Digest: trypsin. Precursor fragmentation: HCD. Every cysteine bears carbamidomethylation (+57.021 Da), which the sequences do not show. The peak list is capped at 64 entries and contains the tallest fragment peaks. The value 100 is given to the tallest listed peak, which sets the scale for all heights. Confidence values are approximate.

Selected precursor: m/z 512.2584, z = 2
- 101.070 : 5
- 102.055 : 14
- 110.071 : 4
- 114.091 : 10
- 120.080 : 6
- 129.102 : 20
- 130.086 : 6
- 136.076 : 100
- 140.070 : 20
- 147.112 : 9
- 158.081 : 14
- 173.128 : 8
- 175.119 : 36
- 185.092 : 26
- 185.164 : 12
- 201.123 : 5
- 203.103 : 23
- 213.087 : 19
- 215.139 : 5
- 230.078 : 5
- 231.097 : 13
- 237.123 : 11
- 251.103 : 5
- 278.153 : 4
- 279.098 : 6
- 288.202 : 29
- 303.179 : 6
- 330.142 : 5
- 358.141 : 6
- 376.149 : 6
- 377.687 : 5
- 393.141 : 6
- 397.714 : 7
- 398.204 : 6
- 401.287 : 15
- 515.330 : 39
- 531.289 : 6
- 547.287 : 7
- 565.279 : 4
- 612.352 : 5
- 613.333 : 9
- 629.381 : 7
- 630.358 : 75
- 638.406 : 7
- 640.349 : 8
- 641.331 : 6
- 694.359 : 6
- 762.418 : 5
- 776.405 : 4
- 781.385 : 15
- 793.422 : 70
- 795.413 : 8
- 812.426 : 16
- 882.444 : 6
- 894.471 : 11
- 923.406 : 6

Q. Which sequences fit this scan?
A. ETYN[+0.9840]NIIR
Assignment confidence: 0.98
Other possibilities: none

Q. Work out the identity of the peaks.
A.
* 175.119 = y1
* 288.202 = y2
* 401.287 = y3
* 515.330 = y4
* 630.358 = y5
* 793.422 = y6
* 894.471 = y7
* 231.097 = b2
* 613.333 = y5-NH3
* 213.087 = b2-H2O
* 376.149 = b3-H2O
* 102.055 = a1
* 203.103 = a2
* 230.078 = internal N[+0.9840]N
* 251.103 = internal YN[+0.9840]-CO
* 279.098 = internal YN[+0.9840]
* 393.141 = internal YN[+0.9840]N
* 136.076 = imm(Y)

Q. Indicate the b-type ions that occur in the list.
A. b2.